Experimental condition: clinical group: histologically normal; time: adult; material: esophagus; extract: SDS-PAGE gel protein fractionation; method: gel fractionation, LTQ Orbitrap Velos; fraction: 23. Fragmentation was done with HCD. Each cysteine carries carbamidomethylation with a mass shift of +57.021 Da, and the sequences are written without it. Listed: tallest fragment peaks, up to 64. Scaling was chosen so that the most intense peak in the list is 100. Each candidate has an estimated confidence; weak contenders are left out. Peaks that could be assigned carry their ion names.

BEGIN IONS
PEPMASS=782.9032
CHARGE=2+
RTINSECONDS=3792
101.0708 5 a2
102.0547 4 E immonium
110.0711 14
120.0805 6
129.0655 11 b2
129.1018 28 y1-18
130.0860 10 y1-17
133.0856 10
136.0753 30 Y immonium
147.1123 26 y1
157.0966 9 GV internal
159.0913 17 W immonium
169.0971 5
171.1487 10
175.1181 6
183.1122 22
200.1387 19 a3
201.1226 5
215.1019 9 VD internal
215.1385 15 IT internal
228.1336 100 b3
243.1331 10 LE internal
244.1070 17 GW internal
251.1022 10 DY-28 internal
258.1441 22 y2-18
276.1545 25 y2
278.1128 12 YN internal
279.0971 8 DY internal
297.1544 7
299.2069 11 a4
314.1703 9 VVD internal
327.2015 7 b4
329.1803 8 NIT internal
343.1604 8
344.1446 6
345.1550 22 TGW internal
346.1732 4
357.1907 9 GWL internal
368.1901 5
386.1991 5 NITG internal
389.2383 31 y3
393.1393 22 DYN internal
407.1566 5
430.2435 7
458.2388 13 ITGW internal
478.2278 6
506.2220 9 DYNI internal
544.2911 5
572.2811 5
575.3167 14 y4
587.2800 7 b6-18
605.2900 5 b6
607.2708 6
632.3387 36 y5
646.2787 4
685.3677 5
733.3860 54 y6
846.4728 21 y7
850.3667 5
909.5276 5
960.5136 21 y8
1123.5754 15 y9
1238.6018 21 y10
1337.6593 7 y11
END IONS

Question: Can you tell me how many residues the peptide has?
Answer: Its length is 14 residues.

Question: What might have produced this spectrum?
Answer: AGVVDYNITGWLEK (0.99)

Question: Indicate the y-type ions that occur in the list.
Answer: y1, y2, y3, y4, y5, y6, y7, y8, y9, y10 and y11.